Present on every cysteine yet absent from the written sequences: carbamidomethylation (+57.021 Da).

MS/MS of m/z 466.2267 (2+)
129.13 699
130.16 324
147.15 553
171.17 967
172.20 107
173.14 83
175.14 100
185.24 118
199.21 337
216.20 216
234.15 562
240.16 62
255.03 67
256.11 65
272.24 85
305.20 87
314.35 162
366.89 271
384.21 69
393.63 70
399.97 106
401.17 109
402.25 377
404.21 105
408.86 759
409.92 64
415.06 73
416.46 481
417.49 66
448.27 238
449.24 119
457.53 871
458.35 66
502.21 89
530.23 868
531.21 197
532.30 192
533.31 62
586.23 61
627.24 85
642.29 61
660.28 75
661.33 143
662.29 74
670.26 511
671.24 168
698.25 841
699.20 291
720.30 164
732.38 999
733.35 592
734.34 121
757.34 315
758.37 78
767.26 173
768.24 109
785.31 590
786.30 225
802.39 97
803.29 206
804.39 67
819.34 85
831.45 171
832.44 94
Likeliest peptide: DREEPASK (confidence 99%)
Modifications: none; Formula: C37H62N12O16; Theoretical neutral mass: 930.4407 Da; Precursor error: -2.0 ppm; Taxon: Mus musculus; Order not shown by the fragments: none
Peaks accounted for: 129.13 = y(1)-H2O, 147.15 = y(1), 234.15 = y(2), 255.03 = b(2)-NH3, 272.24 = b(2), 305.20 = y(3), 401.17 = b(3), 402.25 = y(4), 408.86 = y(7)^2+, 457.53 = parent-H2O^2+, 502.21 = a(4), 530.23 = b(4), 627.24 = b(5), 642.29 = y(6)-H2O, 660.28 = y(6), 698.25 = b(6), 699.20 = b(6) isotope, 767.26 = b(7)-H2O, 768.24 = b(7)-H2O isotope, 785.31 = b(7), 786.30 = b(7) isotope

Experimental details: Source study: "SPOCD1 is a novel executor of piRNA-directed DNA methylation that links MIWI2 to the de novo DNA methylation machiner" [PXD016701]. The sample was taken from Mus musculus. Sample details: material: foetal testis; time: embryonic day 16.5; genotype: wild type; treatment: benzonase; extract: anti-HA immunoprecipitation. Protein cleavage by trypsin. Mass spectrometer Orbitrap Fusion Lumos, fragmentation HCD. Fragments were measured at unit resolution, so match them within 0.5 m/z.